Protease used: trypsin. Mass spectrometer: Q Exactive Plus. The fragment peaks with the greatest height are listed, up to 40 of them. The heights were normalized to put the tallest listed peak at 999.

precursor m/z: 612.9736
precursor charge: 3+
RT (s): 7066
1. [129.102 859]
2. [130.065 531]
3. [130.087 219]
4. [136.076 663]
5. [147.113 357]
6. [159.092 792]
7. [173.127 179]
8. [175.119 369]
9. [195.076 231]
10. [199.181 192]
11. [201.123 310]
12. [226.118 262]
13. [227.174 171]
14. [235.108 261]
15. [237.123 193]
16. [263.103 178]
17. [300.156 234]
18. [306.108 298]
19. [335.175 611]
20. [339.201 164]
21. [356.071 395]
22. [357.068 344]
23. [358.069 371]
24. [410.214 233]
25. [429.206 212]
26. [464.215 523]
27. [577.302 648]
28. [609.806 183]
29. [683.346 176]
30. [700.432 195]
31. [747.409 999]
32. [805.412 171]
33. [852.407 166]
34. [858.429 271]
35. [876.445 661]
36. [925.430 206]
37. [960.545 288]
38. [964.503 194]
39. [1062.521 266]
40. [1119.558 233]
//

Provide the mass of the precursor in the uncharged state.
That works out to 1835.899 Da: (m/z − 1.00728) × 3.

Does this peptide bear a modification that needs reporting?
No modification to report.

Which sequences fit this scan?
NPQIHQGWEGLLEGMK
Confidence: 99%

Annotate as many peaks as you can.
129.102 = y1-H2O | 130.087 = y1-NH3 | 147.113 = y1 | 159.092 = imm W | 195.076 = b2-NH3 | 199.181 = internal LL-CO | 226.118 = internal PQ | 227.174 = internal LL | 300.156 = internal EGL | 335.175 = y3 | 339.201 = internal PQI | 464.215 = y4 | 577.302 = y5 | 747.409 = y7 | 858.429 = y8-H2O | 876.445 = y8 | 1062.521 = y9 | 1119.558 = y10

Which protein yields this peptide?
Protein PIR (PIR, Q5S2C3), residues 1211 to 1226 (not unique: other genes encoding it, 3).

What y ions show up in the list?
y1, y3, y4, y5, y7, y8, y9 and y10.